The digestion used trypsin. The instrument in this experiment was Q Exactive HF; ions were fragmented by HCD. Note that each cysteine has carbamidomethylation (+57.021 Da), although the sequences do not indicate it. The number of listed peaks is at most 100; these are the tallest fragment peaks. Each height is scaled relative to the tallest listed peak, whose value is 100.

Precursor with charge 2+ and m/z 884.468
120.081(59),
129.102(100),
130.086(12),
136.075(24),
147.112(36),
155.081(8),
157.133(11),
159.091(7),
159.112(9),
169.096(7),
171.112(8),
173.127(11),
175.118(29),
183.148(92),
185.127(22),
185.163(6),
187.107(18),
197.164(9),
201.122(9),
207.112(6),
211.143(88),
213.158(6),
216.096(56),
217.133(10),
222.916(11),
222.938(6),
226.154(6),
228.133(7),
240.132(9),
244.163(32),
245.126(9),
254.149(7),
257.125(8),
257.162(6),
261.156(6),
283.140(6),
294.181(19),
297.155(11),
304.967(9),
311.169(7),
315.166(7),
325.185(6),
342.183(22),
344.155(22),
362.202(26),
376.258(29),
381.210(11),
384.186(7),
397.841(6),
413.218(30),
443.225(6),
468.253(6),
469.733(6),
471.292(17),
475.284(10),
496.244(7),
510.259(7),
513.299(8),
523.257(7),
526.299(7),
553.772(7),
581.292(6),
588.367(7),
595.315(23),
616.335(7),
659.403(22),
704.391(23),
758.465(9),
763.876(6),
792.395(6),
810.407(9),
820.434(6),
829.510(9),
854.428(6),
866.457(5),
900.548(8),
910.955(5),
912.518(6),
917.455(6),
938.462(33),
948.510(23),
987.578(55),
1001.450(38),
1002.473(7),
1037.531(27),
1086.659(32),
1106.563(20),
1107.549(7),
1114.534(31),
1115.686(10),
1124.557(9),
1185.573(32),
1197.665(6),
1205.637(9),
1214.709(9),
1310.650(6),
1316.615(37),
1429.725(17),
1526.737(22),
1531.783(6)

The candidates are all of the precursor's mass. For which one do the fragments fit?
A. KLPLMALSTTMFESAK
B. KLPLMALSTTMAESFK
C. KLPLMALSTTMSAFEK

(B)
In terms of matched b and y ions, the counts are 10 for A, 13 for B and 10 for C.

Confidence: confident, 99%
Fragment matches:
  120.081 immonium F
  129.102 y1-H2O
  130.086 y1-NH3
  147.112 y1
  294.181 y2
  342.183 int PLM
  381.210 y3
  413.218 int PLMA
  510.259 y4
  526.299 int PLMAL
  581.292 y5
  763.876 y14++
  820.434 y15++
  1001.450 y9
  1114.534 y10
  1185.573 y11
  1316.615 y12
  1429.725 y13
  1526.737 y14